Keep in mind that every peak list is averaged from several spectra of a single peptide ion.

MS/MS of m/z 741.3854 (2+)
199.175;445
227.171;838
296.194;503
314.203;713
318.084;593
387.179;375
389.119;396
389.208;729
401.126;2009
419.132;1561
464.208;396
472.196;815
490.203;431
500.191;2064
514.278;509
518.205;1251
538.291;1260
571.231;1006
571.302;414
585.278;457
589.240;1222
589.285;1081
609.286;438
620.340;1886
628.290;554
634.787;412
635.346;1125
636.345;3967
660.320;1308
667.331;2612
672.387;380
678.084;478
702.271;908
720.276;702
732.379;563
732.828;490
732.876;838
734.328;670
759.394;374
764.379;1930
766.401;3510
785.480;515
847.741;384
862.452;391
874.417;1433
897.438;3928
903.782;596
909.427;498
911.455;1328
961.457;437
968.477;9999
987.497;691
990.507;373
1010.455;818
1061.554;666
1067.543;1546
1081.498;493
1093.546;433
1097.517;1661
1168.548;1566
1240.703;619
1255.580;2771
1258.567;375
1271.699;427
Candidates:
- LISAEGFEFVVDR | 99%
Modifications: none | Bond coverage: 8 of 12
Ions assigned: 199.175 a2; 227.171 b2; 296.194 b3-18; 314.203 b3; 389.208 y3; 514.278 b5; 571.302 b6; 628.290 y11(2+); 635.346 y5; 732.379 p-18(2+); 732.876 p-17(2+); 764.379 y6; 911.455 y7; 968.477 y8; 1093.546 b10; 1097.517 y9; 1168.548 y10; 1255.580 y11

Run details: This one is from Zea mays. Dissociation method: CID.